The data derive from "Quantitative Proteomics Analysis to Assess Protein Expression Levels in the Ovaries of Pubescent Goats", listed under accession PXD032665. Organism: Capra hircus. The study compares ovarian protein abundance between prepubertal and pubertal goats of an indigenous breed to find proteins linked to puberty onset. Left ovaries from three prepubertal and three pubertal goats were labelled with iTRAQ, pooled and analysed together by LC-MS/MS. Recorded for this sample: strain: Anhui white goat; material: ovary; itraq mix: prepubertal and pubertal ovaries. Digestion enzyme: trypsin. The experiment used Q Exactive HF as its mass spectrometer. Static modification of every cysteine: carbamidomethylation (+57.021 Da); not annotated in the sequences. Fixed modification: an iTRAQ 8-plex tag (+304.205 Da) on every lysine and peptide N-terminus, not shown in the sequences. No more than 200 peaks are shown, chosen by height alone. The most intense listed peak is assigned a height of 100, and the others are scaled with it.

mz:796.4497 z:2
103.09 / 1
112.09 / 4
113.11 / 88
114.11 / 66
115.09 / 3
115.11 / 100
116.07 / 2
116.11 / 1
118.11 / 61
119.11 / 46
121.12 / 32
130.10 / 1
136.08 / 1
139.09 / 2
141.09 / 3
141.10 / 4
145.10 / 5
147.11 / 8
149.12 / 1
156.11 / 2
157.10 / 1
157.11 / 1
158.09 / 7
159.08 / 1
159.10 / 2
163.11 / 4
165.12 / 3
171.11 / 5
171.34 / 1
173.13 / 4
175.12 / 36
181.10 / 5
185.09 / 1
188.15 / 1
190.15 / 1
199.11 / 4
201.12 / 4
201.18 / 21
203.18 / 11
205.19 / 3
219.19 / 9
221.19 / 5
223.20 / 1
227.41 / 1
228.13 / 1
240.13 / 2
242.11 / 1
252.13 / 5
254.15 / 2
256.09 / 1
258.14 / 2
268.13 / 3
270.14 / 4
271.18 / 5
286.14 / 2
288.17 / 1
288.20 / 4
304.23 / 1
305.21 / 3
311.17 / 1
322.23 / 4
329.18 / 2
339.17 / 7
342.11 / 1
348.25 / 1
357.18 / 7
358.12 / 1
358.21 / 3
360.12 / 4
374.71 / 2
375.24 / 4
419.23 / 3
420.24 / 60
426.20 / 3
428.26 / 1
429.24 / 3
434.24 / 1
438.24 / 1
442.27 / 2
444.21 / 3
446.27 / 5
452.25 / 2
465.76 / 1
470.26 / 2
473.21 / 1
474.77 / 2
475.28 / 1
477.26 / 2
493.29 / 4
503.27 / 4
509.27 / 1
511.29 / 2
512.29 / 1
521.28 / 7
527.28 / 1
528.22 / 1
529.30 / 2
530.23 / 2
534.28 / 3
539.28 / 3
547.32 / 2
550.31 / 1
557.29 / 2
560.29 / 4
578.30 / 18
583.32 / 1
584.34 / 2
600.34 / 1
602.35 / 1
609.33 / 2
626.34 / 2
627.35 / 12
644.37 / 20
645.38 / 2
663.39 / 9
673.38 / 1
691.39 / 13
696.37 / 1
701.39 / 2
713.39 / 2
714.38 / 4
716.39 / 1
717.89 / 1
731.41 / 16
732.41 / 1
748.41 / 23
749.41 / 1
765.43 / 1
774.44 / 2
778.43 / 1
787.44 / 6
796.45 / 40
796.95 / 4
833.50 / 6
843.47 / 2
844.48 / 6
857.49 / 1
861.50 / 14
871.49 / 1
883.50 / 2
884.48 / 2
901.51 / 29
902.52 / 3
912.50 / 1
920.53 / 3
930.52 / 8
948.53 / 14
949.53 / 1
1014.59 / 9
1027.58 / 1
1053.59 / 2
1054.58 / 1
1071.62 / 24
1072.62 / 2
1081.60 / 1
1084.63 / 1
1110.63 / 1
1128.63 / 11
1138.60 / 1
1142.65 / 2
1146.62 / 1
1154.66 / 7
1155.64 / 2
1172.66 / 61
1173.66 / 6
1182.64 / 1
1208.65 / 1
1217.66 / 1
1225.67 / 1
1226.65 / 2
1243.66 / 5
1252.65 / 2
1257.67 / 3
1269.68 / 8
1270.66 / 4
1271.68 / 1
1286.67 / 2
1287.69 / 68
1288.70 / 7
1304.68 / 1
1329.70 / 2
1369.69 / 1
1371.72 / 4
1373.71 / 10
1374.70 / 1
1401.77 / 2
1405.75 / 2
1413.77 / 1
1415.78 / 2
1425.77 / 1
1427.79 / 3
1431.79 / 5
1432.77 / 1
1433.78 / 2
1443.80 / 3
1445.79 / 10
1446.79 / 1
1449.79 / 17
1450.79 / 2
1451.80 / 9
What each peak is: 112.09 (imm. R-NH3); 113.11 (reporter ion); 114.11 (reporter ion); 115.11 (reporter ion); 116.11 (reporter ion); 118.11 (reporter ion); 119.11 (reporter ion); 121.12 (reporter ion); 157.10 (SP-CO internal); 157.11 (y1-H2O); 158.09 (y1-NH3); 159.08 (TG internal); 171.11 (GL internal); 173.13 (LS-CO internal); 175.12 (y1); 181.10 (PT-H2O internal); 185.09 (SP internal); 199.11 (PT internal); 201.12 (LS internal); 228.13 (GLG internal); 240.13 (GLS-H2O internal); 252.13 (PTA-H2O internal); 258.14 (GLS internal); 268.13 (SPT-H2O internal); 270.14 (PTA internal); 271.18 (y2-NH3); 286.14 (SPT internal); 288.20 (y2); 305.21 (intact tag); 329.18 (TGLG internal); 357.18 (SPTA internal); 358.21 (y3-NH3); 375.24 (y3); 420.24 (b1); 428.26 (y4-H2O); 429.24 (y4-NH3); 446.27 (y4); 470.26 (PTASL internal); 493.29 (a2); 503.27 (b2-H2O); 521.28 (b2); 529.30 (y5-H2O); 547.32 (y5); 550.31 (a3); 560.29 (b3-H2O); 578.30 (b3); 627.35 (y6-NH3); 644.37 (y6); 645.38 (y6 M+1); 663.39 (a4); 673.38 (b4-H2O); 691.39 (b4); 713.39 (y7-H2O); 714.38 (y7-NH3); 731.41 (y7); 732.41 (y7 M+1); 748.41 (b5); 749.41 (b5 M+1); 787.44 (prec-H2O++); 796.45 (prec++); 796.95 (prec++ M+1); 833.50 (a6); 843.47 (b6-H2O); 844.48 (y8); 861.50 (b6); 883.50 (y9-H2O); 884.48 (y9-NH3); 901.51 (y9); 902.52 (y9 M+1); 920.53 (a7); 930.52 (b7-H2O); 948.53 (b7); 949.53 (b7 M+1); 1014.59 (y10); 1027.58 (b8-H2O); 1053.59 (y11-H2O); 1054.58 (y11-NH3); 1071.62 (y11); 1072.62 (y11 M+1); 1128.63 (b9-H2O); 1146.62 (b9); 1154.66 (y12-H2O); 1155.64 (y12-NH3); 1172.66 (y12); 1217.66 (b10); 1286.67 (b11-H2O); 1304.68 (b11)
Rank 1: DTGLGLSPTASLR, 0.99
Modified residues: only the fixed ones | Chemical formula: C61[13C]7H118N19[15N]O23 | Calculated mass: 1590.8884 Da | Mass error: -2.2 ppm | Share of listed intensity explained: 72% | Bonds covered: 12 of 12 | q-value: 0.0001